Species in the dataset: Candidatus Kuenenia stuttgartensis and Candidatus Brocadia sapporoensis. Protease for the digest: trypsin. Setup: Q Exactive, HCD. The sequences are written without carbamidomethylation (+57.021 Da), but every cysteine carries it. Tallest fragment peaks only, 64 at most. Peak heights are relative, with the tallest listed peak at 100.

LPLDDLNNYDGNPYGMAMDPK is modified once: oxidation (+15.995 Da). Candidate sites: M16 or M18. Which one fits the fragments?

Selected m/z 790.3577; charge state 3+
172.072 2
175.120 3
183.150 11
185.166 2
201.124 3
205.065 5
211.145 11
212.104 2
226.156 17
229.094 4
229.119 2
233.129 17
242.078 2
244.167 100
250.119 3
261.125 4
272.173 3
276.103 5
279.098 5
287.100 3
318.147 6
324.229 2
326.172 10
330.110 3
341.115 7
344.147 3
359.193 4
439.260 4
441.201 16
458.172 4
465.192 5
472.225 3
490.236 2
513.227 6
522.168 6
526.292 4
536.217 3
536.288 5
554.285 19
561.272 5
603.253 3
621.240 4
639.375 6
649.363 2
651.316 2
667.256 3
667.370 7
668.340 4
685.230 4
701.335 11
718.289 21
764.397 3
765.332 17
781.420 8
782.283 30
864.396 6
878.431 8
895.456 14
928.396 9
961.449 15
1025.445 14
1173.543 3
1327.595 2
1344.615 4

y4 at 490.236 and y5 at 561.272 can be explained by M16 but not by M18. The residue carrying it is M16: LPLDDLNNYDGNPYGM[Oxidation]AMDPK.

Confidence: very strong
Assignments:
* 172.072 = GN internal
* 183.150 = a2
* 201.124 = LD-CO internal
* 205.065 = GM[Oxidation] internal
* 211.145 = b2
* 212.104 = NP internal
* 226.156 = y2-H2O
* 229.094 = NN internal
* 229.119 = LD internal
* 233.129 = PY-CO internal
* 244.167 = y2
* 261.125 = PY internal
* 276.103 = GM[Oxidation]A internal
* 279.098 = YD internal
* 287.100 = DGN internal
* 318.147 = PYG internal
* 324.229 = b3
* 326.172 = PLD internal
* 344.147 = LDD internal
* 359.193 = y3
* 439.260 = b4
* 441.201 = PLDD internal
* 472.225 = y4-H2O
* 490.236 = y4
* 513.227 = y9++
* 526.292 = a5
* 536.217 = PYGM[Oxidation]A internal
* 554.285 = b5
* 561.272 = y5
* 639.375 = a6
* 649.363 = b6-H2O
* 667.256 = PYGM[Oxidation]AM internal
* 667.370 = b6
* 701.335 = y7-CH4SO
* 765.332 = y7
* 781.420 = b7
* 864.396 = y8-CH4SO
* 878.431 = b8-NH3
* 895.456 = b8
* 928.396 = y8
* 961.449 = y9-CH4SO
* 1025.445 = y9
* 1173.543 = b10
* 1327.595 = b12-NH3
* 1344.615 = b12